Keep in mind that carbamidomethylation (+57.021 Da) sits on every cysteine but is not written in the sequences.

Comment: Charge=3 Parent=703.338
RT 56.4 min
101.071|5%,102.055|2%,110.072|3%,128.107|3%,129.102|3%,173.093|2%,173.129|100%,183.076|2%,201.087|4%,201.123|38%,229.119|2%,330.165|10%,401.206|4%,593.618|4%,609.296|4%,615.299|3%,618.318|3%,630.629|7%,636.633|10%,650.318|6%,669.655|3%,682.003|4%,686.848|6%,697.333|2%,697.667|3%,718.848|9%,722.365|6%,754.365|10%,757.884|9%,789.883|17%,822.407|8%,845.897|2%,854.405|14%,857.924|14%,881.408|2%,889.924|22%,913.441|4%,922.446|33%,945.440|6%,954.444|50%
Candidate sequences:
1. TVEAEAAHGTVTRHYRM[+15.9949]Y (probable, 90%)
Calculated monoisotopic mass: 2106.9905 Da
Cleavages seen: 8 of 17
Protein's organism: Homo sapiens
Neutral mass: 2106.992 Da
Ion assignments: y10(2+) 650.318 | y11(2+) 718.848 | y12(2+) 754.365 | y13(2+) 789.883 | y14(2+) 854.405 | y15(2+) 889.924 | y15(3+) 593.618 | y16(2+) 954.444 | y16(3+) 636.633 | y17(3+) 669.655 | b2 201.123 | b3 330.165 | b4 401.206 | y10-64(2+) 618.318 | y11-64(2+) 686.848 | y12-64(2+) 722.365 | y13-64(2+) 757.884 | y14-64(2+) 822.407 | y14-17(2+) 845.897 | y15-64(2+) 857.924 | y15-17(2+) 881.408 | y16-64(2+) 922.446 | y16-18(2+) 945.440 | a2 173.129 | parent-64(3+) 682.003 | parent-18(3+) 697.333 | parent-17(3+) 697.667 | EA-28 internal 173.093 | EA-18 internal 183.076 | EA internal 201.087 | VE internal 229.119 | immonium E 102.055 | immonium H 110.072

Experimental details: Sample species: Homo sapiens. The sample: method: Q Exactive, LC-MS/MS. The peptide ions were fragmented by HCD.